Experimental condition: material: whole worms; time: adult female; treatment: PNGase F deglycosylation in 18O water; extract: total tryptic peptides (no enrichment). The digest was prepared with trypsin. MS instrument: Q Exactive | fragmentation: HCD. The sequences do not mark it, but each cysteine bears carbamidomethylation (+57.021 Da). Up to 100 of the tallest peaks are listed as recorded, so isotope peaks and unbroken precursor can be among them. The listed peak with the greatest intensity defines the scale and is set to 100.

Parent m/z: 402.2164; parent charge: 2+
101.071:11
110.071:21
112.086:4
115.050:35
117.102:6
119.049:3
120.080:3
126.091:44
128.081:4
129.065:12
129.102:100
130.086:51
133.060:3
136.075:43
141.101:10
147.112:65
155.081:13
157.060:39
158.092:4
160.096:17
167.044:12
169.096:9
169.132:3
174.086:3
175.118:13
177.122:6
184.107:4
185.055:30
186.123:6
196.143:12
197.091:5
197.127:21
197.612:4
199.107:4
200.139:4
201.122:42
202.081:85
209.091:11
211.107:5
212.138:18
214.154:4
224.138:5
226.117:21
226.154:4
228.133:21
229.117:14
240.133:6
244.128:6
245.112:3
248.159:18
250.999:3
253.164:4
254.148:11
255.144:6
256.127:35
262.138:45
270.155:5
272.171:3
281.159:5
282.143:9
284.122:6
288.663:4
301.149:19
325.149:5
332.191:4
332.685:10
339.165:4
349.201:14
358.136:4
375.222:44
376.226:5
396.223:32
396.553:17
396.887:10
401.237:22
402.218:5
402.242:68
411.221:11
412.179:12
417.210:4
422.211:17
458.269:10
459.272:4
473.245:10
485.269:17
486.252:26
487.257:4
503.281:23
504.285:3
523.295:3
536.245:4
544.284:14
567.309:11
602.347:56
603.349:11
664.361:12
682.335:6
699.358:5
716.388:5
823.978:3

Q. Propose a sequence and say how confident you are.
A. SNVQLDK
Probability correct: 99%

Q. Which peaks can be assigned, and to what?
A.
  147.11 y1
  262.14 y2
  375.22 y3
  503.28 y4
  602.35 y5
  716.39 y6
  202.08 b2
  301.15 b3
  129.10 y1-H2O
  130.09 y1-NH3
  244.13 y2-H2O
  245.11 y2-NH3
  485.27 y4-H2O
  486.25 y4-NH3
  699.36 y6-NH3
  185.06 b2-NH3
  284.12 b3-NH3
  412.18 b4-NH3
  174.09 a2
  101.07 Q immonium
  376.23 y3 isotope
  487.26 y4-NH3 isotope
  504.29 y4 isotope
  603.35 y5 isotope

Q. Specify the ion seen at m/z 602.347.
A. The ion y5 accounts for m/z 602.347: the last 5 residues (VQLDK), charge 1+.